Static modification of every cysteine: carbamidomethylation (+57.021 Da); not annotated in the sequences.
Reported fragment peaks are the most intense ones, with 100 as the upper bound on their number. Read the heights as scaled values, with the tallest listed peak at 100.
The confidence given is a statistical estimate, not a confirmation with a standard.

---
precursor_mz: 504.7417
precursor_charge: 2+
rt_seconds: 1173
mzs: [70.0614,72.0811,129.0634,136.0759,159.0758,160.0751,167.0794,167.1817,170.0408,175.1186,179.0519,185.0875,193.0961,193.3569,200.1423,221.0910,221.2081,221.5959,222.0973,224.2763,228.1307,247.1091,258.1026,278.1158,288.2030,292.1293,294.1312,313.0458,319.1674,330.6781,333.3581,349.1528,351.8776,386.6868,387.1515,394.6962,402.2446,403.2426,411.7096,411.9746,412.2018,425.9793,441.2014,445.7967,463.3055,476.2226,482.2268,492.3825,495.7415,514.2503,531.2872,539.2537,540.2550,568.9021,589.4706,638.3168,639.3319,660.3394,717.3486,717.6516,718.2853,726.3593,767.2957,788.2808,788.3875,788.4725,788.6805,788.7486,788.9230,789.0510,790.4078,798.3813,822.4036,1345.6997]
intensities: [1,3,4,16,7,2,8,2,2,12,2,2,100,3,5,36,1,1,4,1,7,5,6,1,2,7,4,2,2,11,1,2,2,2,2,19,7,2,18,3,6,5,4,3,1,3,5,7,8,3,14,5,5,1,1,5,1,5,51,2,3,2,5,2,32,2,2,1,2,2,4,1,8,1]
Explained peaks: y1 (175.1186) | y2 (288.2030) | y3 (402.2446) | y4 (531.2872) | y5 (660.3394) | y6 (717.3486) | y7 (788.3875) | y7²⁺ (394.6962) | y8²⁺ (476.2226) | b2 (221.0910) | b3 (292.1293) | b4 (349.1528) | a2 (193.0961) | parent-H2O²⁺ (495.7415) | int(AGEE) (387.1515) | imm(Y) (136.0759)
Ranking:
1) GYAGEENIR (99%)
Theoretical neutral mass: 1007.4672 Da
Precursor error: +1.6 ppm
Bonds covered: 8 of 8
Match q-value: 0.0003
Source protein: Malate dehydrogenase (L484_018688, W9S9W9)

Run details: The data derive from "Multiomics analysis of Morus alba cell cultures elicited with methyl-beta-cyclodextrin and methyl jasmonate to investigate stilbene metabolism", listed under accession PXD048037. The sample derives from Morus alba. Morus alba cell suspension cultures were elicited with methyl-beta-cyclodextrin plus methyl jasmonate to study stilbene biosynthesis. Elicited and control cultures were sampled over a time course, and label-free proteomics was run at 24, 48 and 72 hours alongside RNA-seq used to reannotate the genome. Sample details: material: suspension culture cells; extract: total protein, phenol extraction, tryptic digest. Enzyme: trypsin. Instrument: 6550 iFunnel Q-TOF LC/MS; fragmentation: CID.